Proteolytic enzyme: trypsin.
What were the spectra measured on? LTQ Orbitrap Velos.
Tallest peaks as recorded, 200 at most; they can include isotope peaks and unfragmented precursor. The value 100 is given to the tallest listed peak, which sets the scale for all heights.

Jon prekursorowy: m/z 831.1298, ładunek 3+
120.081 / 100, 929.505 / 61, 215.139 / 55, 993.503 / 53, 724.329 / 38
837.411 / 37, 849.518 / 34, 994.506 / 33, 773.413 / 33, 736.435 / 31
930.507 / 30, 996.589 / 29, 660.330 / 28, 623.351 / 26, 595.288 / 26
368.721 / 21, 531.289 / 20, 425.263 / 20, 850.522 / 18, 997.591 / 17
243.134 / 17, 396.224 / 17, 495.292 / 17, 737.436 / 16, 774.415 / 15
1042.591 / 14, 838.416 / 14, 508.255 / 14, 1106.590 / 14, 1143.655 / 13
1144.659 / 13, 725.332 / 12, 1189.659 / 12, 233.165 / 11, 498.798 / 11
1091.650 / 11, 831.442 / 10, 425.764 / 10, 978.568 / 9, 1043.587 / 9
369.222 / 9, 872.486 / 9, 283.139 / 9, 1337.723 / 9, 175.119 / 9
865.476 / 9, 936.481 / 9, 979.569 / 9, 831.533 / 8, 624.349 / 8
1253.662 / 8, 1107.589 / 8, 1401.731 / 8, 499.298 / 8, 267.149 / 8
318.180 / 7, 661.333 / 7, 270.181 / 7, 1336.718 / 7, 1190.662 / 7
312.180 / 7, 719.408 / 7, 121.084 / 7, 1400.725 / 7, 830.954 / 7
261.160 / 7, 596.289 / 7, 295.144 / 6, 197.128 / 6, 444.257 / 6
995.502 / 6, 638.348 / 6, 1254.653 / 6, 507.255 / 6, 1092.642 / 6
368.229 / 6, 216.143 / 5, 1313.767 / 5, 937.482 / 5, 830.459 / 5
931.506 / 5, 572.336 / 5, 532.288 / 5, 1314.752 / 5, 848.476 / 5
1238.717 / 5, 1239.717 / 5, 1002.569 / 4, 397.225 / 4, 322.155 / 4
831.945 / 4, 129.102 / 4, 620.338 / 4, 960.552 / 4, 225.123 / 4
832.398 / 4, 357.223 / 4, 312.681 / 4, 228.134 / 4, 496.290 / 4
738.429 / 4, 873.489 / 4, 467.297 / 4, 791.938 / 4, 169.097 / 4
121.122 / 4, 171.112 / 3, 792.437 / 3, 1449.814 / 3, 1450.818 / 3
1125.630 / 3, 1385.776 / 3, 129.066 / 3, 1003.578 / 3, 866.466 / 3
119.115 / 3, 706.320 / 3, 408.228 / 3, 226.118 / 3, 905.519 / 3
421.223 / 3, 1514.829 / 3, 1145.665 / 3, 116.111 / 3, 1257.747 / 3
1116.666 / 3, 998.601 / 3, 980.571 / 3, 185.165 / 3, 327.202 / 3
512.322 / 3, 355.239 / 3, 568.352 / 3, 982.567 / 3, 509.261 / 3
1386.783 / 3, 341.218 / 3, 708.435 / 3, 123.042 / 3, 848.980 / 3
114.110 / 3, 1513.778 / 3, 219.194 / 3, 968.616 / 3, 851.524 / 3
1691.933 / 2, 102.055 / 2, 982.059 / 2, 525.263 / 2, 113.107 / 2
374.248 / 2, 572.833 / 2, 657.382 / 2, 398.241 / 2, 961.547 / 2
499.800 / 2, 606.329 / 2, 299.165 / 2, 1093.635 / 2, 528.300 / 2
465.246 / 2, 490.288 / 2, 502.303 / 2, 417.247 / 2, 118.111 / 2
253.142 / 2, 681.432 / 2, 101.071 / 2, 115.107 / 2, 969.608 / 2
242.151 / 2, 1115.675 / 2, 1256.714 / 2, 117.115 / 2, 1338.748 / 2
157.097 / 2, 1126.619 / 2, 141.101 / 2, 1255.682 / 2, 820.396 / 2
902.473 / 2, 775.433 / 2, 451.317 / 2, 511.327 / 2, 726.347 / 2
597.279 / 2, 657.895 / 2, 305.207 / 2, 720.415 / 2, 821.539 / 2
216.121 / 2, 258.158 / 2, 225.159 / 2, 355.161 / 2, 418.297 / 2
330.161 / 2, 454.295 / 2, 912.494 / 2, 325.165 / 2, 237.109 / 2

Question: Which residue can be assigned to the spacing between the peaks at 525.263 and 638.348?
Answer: A difference of 113.085 is observed; it matches leucine or isoleucine (L/I), residue mass 113.084.

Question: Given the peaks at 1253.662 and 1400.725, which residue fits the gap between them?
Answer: The match is phenylalanine (F): gap 147.063, residue mass 147.068.

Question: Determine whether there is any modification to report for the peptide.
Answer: Yes, the following: oxidation on M22.

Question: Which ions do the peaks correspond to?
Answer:
- y9-CH4SO, 929.505
- a2, 215.139
- y9, 993.503
- y6, 724.329
- y7, 837.411
- y9 isotope, 994.506
- y7-CH4SO, 773.413
- y9-CH4SO isotope, 930.507
- y6-CH4SO, 660.330
- y5, 595.288
- y5-CH4SO, 531.289
- b2, 243.134
- int PAGGL, 396.224
- int PAGGLV, 495.292
- y7-CH4SO isotope, 774.415
- y10-CH4SO, 1042.591
- y7 isotope, 838.416
- y4, 508.255
- y10, 1106.590
- y6 isotope, 725.332
- y11-CH4SO, 1189.659
- b11, 1091.650
- b10, 978.568
- y10-CH4SO isotope, 1043.587
- y8-CH4SO, 872.486
- int PAGG, 283.139
- y12-CH4SO isotope, 1337.723
- y1, 175.119
- b9, 865.476
- y8, 936.481
- b10 isotope, 979.569
- y11, 1253.662
- y10 isotope, 1107.589
- y12 isotope, 1401.731
- int FIG, 318.180
- y6-CH4SO isotope, 661.333
- int GLV, 270.181
- y12-CH4SO, 1336.718
- y11-CH4SO isotope, 1190.662
- b8-H2O, 719.408
- y12, 1400.725
- y5 isotope, 596.289
- y4-CH4SO, 444.257
- y9 2nd isotope, 995.502
- b7, 638.348
- b6-H2O, 507.255
- a2 isotope, 216.143
- y8 isotope, 937.482
- y9-CH4SO 2nd isotope, 931.506
- y5-CH4SO isotope, 532.288
- b12, 1238.717
- b12 isotope, 1239.717
- int PAGGL isotope, 397.225
- y2, 322.155
- b7-H2O, 620.338
- b10-H2O, 960.552
- b2-H2O, 225.123
- y3-CH4SO, 357.223
- int GGL, 228.134
- y8-CH4SO isotope, 873.489
- tag reporter, 121.122
- y13-CH4SO, 1449.814
- y13-CH4SO isotope, 1450.818
- b13, 1385.776
- tag reporter, 119.115
- y6-H2O, 706.320
- int LFF, 408.228
- int PAG, 226.118
- y3, 421.223
- tag reporter, 116.111
- b10 2nd isotope, 980.571
- int GGLV, 327.202
- y4 isotope, 509.261
- b13 isotope, 1386.783
- int LVQ, 341.218
- tag reporter, 114.110
- a1, 102.055
- b6, 525.263
- tag reporter, 113.107
- int GLVQ, 398.241
- b10-H2O isotope, 961.547
- int QLLF, 502.303
- int FIGV, 417.247
- tag reporter, 118.111
- imm(Q), 101.071
- tag reporter, 115.107
- tag reporter, 117.115
- y7-NH3, 820.396
- b8-H2O isotope, 720.415
- y2-CH4SO, 258.158

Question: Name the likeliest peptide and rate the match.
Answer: EIPAGGLVQLLFFIGVLESSVM(ox)R (prob. 0.99)

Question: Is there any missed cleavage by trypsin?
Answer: Missed cleavages: none.